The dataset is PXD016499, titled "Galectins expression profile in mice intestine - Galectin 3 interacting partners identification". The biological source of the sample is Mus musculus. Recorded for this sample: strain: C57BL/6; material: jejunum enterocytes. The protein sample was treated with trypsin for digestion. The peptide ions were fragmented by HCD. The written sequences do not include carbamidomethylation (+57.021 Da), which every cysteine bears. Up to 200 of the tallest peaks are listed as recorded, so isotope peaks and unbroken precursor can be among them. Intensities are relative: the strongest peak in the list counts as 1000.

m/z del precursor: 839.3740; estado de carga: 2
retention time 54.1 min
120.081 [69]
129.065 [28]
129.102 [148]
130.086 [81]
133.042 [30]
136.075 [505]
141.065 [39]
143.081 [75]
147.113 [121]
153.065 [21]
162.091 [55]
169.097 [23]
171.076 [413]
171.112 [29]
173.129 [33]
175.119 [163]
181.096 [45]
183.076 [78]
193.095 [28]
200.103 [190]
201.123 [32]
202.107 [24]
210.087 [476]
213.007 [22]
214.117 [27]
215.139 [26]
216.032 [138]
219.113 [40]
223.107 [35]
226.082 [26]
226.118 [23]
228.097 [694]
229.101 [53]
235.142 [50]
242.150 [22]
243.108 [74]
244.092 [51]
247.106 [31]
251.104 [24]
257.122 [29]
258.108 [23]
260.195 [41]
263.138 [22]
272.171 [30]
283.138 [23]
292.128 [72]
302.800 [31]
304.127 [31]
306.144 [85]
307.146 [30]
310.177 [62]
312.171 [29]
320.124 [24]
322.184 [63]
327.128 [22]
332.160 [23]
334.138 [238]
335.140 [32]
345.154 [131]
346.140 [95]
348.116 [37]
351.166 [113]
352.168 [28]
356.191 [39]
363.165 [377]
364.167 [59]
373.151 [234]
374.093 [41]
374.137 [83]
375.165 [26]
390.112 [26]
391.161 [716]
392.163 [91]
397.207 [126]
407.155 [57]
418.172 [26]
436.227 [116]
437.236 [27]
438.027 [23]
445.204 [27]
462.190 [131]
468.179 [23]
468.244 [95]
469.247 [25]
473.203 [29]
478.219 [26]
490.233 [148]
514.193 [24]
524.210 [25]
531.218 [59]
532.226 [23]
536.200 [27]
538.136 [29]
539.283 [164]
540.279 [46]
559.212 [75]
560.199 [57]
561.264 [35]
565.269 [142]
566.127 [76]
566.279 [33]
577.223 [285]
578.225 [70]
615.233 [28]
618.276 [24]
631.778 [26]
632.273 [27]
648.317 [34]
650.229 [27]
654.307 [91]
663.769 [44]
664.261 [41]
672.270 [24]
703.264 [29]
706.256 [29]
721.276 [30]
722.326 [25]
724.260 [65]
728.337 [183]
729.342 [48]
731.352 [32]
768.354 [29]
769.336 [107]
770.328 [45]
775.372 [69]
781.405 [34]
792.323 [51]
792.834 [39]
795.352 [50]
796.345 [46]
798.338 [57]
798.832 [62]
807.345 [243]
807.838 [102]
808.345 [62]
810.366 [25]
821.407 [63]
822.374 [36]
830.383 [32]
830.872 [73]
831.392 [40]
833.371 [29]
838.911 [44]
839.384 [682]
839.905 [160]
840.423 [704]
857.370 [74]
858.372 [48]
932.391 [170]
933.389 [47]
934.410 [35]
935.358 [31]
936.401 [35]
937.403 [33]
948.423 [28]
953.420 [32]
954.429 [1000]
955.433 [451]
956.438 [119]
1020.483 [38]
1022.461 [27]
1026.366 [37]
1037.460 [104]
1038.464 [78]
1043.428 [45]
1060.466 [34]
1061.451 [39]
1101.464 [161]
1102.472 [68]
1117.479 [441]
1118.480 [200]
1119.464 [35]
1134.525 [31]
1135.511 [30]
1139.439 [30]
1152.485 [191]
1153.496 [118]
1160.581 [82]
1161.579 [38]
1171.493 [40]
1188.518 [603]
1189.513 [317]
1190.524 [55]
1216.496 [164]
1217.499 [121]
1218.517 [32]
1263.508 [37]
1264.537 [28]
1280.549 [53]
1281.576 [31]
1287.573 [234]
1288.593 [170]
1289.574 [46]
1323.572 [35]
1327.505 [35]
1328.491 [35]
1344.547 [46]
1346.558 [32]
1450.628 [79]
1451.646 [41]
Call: [+26.0157]-NSYVAGQYDDAASYK (high, 90%)
Theoretical neutral mass: 1676.7318 Da; Taxon: Mus musculus; Neutral mass: 1676.733 Da; Order not shown by the fragments: none
Ion assignments: internal AG 129.065, y1-18 129.102, y1-17 130.086, immonium Y 136.075, b1 141.065, internal AA 143.081, y1 147.113, internal VA 171.112, a2 200.103, b2-18 210.087, internal SY-28 223.107, b2 228.097, b2 M+1 229.101, internal YV-28 235.142, internal SY 251.104, internal AGQ 257.122, internal DAA 258.108, internal YV 263.138, internal QY 292.128, y2 310.177, internal VAGQ 356.191, a3 363.165, a3 M+1 364.167, b3-18 373.151, b3-17 374.137, b3 391.161, b3 M+1 392.163, y3 397.207, internal QYD 407.155, y4 468.244, y4 M+1 469.247, b4-17 473.203, b4 490.233, y5 539.283, b5 561.264, y6 654.307, b7-18 728.337, b7-18 M+1 729.342, y7 769.336, precursor-17(2+) 830.872, y8 932.391, y8 M+1 933.389, y9-17 1043.428, y9 1060.466, y10 1117.479, y10 M+1 1118.480, y11-17 1171.493, y11 1188.518, y11 M+1 1189.513, y11 M+2 1190.524, b12-18 1263.508, y12 1287.573, y13 1450.628